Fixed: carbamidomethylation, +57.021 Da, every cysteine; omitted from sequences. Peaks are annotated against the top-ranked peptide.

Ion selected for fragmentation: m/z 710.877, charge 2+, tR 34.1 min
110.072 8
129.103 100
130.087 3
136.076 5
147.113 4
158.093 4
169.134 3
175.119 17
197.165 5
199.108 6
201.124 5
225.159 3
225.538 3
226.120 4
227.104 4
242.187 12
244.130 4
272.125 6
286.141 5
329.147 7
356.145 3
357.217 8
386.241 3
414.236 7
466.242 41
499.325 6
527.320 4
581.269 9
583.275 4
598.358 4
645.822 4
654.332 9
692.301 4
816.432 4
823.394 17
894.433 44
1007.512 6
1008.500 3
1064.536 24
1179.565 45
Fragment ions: 136.076 = imm Y, 158.093 = y1-NH3, 175.119 = y1, 225.159 = b2-NH3, 242.187 = b2, 244.130 = int(KD), 286.141 = int(DGI), 357.217 = b3, 386.241 = a4, 414.236 = b4, 466.242 = y4, 499.325 = a5, 527.320 = b5, 581.269 = y5, 598.358 = b6, 645.822 = y12-NH3++, 654.332 = y12++, 692.301 = y6-H2O, 823.394 = y7, 894.433 = y8, 1007.512 = y9, 1064.536 = y10, 1179.565 = y11
Peptide call: LKDGIALEDGYAR [99%]
Mods: none
Calculated mass: 1419.7358 Da
Explained intensity: 62%
Neutral mass: 1419.739 Da
Order not shown by the fragments: L7-E8, G10-A12

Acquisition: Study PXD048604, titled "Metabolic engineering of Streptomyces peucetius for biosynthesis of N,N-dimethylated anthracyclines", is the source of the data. The sample analysed here came from Streptomyces peucetius subsp. caesius. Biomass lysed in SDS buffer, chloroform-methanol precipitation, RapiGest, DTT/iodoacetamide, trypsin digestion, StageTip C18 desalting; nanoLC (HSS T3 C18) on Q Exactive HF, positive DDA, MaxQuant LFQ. Cleavage enzyme: trypsin. Fragmentation was carried out by HCD, with Q Exactive HF as the instrument.